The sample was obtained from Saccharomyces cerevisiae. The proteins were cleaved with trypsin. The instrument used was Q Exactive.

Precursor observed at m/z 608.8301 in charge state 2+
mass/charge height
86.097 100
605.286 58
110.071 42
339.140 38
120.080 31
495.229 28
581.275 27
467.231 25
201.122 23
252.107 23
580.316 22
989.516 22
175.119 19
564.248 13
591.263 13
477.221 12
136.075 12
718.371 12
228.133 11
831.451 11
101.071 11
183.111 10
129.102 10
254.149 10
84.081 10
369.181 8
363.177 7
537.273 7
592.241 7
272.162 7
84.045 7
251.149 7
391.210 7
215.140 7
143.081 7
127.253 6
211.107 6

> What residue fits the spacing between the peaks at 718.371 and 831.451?
That is a gap of 113.080, so it matches leucine or isoleucine (L/I) (residue mass 113.084).

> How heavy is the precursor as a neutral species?
The value is 1215.646 Da, the product of (m/z − 1.00728) and 2.

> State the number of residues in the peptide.
Residue count: 11.

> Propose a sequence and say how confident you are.
INSALLPAC[Methylthio]LR 0.99

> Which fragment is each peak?
86.10 [L/I immonium], 605.29 [y5], 989.52 [y9], 175.12 [y1], 718.37 [y6], 228.13 [b2], 831.45 [y7], 369.18 [b4-NH3], 211.11 [b2-NH3]

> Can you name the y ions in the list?
y1, y5, y6, y7 and y9.

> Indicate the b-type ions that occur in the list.
b2.

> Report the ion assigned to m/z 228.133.
m/z 228.133 is identified as b2, representing the first 2 residues (IN), charge 1+.